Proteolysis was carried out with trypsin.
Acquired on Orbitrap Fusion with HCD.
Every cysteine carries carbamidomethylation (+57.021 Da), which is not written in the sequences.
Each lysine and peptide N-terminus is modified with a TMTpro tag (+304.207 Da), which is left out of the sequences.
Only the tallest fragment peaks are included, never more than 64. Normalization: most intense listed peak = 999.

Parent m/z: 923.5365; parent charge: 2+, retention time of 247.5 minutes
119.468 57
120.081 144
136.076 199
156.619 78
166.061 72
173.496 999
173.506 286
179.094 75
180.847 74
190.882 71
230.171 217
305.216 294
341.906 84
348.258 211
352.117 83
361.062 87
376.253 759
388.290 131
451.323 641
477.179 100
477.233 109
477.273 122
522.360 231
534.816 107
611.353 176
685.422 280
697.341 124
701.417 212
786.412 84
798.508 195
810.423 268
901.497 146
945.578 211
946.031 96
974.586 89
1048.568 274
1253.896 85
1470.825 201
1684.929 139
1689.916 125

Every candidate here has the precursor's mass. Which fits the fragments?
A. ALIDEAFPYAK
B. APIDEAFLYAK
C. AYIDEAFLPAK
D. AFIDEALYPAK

Answer B: APIDEAFLYAK.

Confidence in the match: almost certain
Fragment assignments:
y1: 451.323
y2: 522.360
y3: 685.422
y4: 798.508
y5: 945.578
y10: 1470.825
b1: 376.253
b4: 701.417
b6: 901.497
b7: 1048.568
a1: 348.258
F immonium: 120.081
Y immonium: 136.076
whole tag: 305.216